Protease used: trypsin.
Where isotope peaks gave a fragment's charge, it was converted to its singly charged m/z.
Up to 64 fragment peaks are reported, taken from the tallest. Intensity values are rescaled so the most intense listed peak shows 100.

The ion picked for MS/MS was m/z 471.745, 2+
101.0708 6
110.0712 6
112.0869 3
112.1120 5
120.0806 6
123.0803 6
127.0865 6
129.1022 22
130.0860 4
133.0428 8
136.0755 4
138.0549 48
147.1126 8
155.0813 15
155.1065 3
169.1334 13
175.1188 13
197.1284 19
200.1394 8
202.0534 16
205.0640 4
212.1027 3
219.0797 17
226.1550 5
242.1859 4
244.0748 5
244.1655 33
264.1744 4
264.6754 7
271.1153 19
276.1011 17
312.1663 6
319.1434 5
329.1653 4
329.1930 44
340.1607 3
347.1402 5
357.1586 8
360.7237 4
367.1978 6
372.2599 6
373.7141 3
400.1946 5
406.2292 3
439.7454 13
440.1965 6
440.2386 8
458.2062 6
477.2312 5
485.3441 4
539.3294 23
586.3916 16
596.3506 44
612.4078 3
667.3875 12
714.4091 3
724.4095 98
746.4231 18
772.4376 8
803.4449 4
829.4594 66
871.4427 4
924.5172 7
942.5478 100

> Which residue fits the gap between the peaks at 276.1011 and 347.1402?
The observed gap, 71.0391, agrees with the residue mass of alanine (A), 71.0371.

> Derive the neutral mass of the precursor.
(m/z − 1.00728) × 2 = 941.475 Da.

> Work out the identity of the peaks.
y1 +R = 175.1188; y3 +PG = 329.1930; y5 +PI = 539.3294; y6 +G = 596.3506; y7 +A = 667.3875; y8 +G = 724.4095; y9 +M(ox) = 871.4427; b2 +AM(ox) = 219.0797; b3 +G = 276.1011; b4 +A = 347.1402; y3-NH3 = 312.1663; b2-CH4SO = 155.0813; b3-CH4SO = 212.1027; b5-CH4SO = 340.1607; a4 = 319.1434; p-CH4SO++ = 439.7454; immonium R-NH3 = 112.0869

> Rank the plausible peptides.
AM(ox)GAGPIPGR
Confidence: 0.99
Competing matches: none

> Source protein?
Zinc finger CCCH domain-containing protein 14 (LOC107798905, A0A1S4AL76, Nicotiana tabacum), residues 138 to 147.

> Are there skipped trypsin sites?
Missed cleavages: none.